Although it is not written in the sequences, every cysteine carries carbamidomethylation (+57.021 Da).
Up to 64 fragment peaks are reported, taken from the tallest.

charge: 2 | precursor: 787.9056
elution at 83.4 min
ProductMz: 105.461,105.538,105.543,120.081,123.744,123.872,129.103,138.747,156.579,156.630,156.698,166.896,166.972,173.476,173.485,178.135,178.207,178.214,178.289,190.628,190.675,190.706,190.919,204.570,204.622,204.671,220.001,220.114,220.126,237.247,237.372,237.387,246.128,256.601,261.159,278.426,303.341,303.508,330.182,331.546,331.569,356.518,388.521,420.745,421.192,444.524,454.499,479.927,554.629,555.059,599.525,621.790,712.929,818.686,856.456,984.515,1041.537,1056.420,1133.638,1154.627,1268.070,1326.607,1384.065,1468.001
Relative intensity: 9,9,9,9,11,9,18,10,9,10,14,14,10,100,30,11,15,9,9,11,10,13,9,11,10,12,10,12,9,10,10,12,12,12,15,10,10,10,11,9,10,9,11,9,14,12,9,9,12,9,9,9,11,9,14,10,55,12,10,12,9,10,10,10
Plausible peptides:
* IFCIGGAGIAPDVER [fairly confident, 90%]
PTMs: only the fixed ones | Theoretical neutral mass: 1573.7923 Da | Error: +2.8 ppm | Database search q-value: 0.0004 | From protein: AMP-binding enzyme family protein (DVU_3119, Q726I8) | Protein positions: 331-345 | Observed mass: 1573.797 Da | Stretches of unproven order: I1-F2, G6-A7, G8-R15
Peak identities:
m/z 856.456: y8
m/z 984.515: y10
m/z 1041.537: y11
m/z 1154.627: y12
m/z 261.159: b2
m/z 421.192: b3
m/z 120.081: imm. F

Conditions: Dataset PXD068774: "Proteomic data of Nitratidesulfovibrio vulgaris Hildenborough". In terms of species, the sample is from Nitratidesulfovibrio vulgaris str. Hildenborough. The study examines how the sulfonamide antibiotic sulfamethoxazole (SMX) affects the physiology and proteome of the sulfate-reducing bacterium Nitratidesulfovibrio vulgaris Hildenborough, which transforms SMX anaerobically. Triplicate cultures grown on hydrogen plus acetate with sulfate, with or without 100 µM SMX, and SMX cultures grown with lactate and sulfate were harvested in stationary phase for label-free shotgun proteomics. Sample conditions: strain: Hildenborough DSM 644; material: whole cell pellet; treatment: no sulfamethoxazole; dose: 0 µM; medium: hydrogen, acetate, sulfate; time: day 31, late stationary phase; extract: tryptic digest of crude extract. Digestion enzyme: trypsin. Measured on Orbitrap Fusion (HCD).